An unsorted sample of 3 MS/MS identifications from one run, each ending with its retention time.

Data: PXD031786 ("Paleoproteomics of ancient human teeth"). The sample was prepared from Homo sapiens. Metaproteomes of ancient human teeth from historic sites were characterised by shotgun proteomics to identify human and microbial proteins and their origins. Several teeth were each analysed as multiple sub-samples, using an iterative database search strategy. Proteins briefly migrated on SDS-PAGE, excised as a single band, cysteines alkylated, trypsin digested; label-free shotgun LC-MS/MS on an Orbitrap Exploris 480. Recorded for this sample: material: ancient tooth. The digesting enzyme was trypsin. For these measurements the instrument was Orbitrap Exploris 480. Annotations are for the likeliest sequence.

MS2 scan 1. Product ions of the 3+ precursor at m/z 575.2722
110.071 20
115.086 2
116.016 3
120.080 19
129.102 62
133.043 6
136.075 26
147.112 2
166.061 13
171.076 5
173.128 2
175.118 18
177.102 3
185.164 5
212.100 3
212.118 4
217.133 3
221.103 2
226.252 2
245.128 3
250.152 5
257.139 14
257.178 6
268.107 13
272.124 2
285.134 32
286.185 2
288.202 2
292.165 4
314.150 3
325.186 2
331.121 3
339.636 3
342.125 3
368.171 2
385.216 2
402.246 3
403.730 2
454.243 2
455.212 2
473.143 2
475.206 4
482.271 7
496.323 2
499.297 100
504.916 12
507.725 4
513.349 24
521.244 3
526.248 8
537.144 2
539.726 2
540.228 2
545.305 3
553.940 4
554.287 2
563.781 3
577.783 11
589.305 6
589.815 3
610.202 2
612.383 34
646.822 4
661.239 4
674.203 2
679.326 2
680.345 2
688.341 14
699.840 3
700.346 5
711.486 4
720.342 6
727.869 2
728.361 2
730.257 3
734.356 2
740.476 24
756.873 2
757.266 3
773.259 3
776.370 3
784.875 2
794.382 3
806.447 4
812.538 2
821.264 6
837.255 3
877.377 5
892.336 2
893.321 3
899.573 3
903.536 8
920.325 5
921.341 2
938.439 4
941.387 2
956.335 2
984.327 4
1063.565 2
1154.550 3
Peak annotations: 175.118 = y1 +R, 288.202 = y2 +I, 402.246 = y3 +N, 499.297 = y4 +P, 250.152 = y4++, 612.383 = y5 +I, 740.476 = y6 +K, 903.536 = y7 +Y, 1063.565 = y8 +C[+57.0215], 589.305 = y9++ +N, 646.822 = y10++ +D, 720.342 = y11++ +M[+15.9949], 526.248 = y12+++ +H, 285.134 = b2 +FH, 661.239 = b5 +M[+15.9949]DN, 331.121 = b5++, 821.264 = b6 +C[+57.0215], 984.327 = b7 +Y, 385.216 = y3-NH3, 482.271 = y4-NH3, 688.341 = y11-CH4SO++, 368.171 = b3-CH4SO, 757.266 = b6-CH4SO, 257.139 = a2, 956.335 = a7, 553.940 = parent-CH4SO+++, 292.165 = internal-YK, 325.186 = internal-IPN, 537.144 = internal-M[+15.9949]DNC[+57.0215], 110.071 = immonium H, 120.080 = immonium F, 133.043 = immonium C(cam), 136.075 = immonium Y
Proposed sequence: FHM[+15.9949]DNC[+57.0215]YKIPNIR
Confidence in the match: 0.99
RT (min): 20.2

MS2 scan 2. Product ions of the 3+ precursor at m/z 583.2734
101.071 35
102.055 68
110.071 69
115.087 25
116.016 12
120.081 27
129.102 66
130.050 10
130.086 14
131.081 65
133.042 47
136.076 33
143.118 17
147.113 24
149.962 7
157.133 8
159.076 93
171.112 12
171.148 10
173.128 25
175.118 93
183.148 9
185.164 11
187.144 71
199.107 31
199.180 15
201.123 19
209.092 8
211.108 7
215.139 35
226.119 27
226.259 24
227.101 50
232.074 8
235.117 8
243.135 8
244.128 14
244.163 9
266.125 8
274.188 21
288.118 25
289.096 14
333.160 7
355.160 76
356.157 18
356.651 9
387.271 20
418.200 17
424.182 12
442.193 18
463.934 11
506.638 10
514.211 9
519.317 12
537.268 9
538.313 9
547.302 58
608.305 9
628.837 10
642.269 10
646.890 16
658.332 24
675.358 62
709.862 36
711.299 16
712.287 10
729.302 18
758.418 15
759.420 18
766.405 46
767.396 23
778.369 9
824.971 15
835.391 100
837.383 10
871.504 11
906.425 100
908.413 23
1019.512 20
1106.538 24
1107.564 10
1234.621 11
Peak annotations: 175.118 = y1 +R, 274.188 = y2 +V, 387.271 = y3 +L, 547.302 = y4 +C[+57.0215], 675.358 = y5 +Q, 835.391 = y6 +C[+57.0215], 418.200 = y6++, 906.425 = y7 +A, 1019.512 = y8 +L, 1106.538 = y9 +S, 159.076 = b2 +SA, 288.118 = b3 +E, 514.211 = b5 +PE, 642.269 = b6 +Q, 729.302 = b7 +S, 658.332 = y5-NH3, 711.299 = b7-H2O, 131.081 = a2, 355.160 = internal-PEQ, 442.193 = internal-PEQS, 101.071 = immonium Q, 102.055 = immonium E, 133.042 = immonium C(cam)
Proposed sequence: SAEPEQSLAC[+57.0215]QC[+57.0215]LVR
Confidence in the match: 0.99
RT (min): 19.7

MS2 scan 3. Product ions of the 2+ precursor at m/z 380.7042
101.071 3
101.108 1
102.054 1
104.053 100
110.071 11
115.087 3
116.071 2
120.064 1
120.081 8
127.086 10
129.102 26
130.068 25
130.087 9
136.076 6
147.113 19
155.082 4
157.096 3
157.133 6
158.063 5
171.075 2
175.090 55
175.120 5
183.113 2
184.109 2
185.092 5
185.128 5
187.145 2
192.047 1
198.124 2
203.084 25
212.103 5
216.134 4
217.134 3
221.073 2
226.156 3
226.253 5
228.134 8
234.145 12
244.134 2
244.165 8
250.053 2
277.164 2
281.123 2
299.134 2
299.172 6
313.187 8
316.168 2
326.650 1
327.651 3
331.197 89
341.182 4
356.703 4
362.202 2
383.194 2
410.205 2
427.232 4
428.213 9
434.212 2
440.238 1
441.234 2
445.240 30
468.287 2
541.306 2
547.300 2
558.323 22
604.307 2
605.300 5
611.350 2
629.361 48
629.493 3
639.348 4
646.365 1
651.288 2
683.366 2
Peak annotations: 147.113 = y1 +K, 234.145 = y2 +S, 331.197 = y3 +P, 445.240 = y4 +N, 558.323 = y5 +I, 629.361 = y6 +A, 203.084 = b2 +MA, 316.168 = b3 +I, 129.102 = y1-H2O, 130.087 = y1-NH3, 216.134 = y2-H2O, 313.187 = y3-H2O, 427.232 = y4-H2O, 428.213 = y4-NH3, 611.350 = y6-H2O, 175.090 = a2, 157.096 = internal-PS-CO, 157.133 = internal-AI-CO, 184.109 = internal-NP-CO, 185.092 = internal-PS, 185.128 = internal-AI, 212.103 = internal-NP, 228.134 = internal-IN, 281.123 = internal-NPS-H2O, 299.134 = internal-NPS, 299.172 = internal-AIN, 101.108 = immonium K, 104.053 = immonium M
Proposed sequence: MAINPSK
Confidence in the match: 0.99
RT (min): 10.3